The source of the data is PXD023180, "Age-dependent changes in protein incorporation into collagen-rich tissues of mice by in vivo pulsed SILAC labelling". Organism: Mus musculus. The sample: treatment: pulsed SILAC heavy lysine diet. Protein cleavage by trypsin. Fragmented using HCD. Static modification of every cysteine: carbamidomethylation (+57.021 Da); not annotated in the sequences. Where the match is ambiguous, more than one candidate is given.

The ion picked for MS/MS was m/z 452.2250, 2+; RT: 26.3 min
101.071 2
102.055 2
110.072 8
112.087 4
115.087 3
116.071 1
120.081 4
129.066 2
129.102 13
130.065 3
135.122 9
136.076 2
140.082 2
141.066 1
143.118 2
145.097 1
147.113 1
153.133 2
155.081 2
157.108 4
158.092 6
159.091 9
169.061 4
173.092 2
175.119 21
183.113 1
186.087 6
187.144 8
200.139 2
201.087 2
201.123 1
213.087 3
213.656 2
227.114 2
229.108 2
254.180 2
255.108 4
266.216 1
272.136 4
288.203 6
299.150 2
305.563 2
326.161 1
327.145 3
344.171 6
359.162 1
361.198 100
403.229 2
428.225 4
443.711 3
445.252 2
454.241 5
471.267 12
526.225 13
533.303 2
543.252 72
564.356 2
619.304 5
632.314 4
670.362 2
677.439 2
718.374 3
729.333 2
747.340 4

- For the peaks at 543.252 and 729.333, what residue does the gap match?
  Subtraction gives 186.081, which matches the residue mass of tryptophan (W) (186.079).

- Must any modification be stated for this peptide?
  The answer is no.

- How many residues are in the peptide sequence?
  Residue count: 7.

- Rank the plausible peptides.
  1. RDVGDWR | good, 95%

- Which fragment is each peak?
  112.087 Imm-R-NH3, 157.108 y1-H2O, 158.092 y1-NH3, 159.091 Imm-W, 175.119 y1, 255.108 b2-NH3, 272.136 b2, 344.171 y2-NH3, 361.198 y2, 428.225 b4, 443.711 precursor-NH3^2, 526.225 b5-NH3, 543.252 b5, 632.314 y5, 729.333 b6, 747.340 y6